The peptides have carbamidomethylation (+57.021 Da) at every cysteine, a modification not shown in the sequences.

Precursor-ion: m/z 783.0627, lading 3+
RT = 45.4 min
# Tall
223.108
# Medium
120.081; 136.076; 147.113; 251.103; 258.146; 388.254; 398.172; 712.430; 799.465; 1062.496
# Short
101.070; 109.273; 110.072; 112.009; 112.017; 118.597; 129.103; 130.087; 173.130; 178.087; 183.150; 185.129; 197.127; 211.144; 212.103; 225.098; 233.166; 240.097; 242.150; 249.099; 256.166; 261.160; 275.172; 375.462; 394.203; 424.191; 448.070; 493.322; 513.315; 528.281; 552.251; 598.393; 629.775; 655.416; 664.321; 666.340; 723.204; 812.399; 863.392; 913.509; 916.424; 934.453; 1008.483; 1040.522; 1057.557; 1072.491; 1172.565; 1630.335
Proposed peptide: SYFIQHSAQIDSGNSGGPLLQK
Assignment confidence: 0.99
Other candidates: -
Mods: none
Elemental formula: C103H159N29O34
Monoisotopic mass: 2346.1604 Da
Intensity explained: 81%
Cleavages seen: 14 of 21
Protein match: Trypsin domain-containing protein (TPE_2799, S6A5D3)
Location: 187-208
Residues the ladder does not order: S1-Y2, I4-S7, I10-D11, S12-G13, P18-L19
Peaks accounted for: y1 147.113, y2 275.172, y3 388.254, y5 598.393, y6 655.416, y7 712.430, y8 799.465, y9 913.509, y11 1057.557, b2 251.103, b3 398.172, b7 863.392, b8 934.453, b9 1062.496, y1-H2O 129.103, y1-NH3 130.087, y2-NH3 258.146, y11-NH3 1040.522, b8-H2O 916.424, a2 223.108, int PL-CO 183.150, int PL 211.144, int GGP 212.103, int HS 225.098, int FI-CO 233.166, int IQ 242.150, int FI 261.160, int QHSA 424.191, imm(Q) 101.070, imm(H) 110.072, imm(F) 120.081, imm(Y) 136.076

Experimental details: Sample details: organism: Treponema pedis; material: cell pellet. Digestion was done with trypsin. MS used: Q Exactive.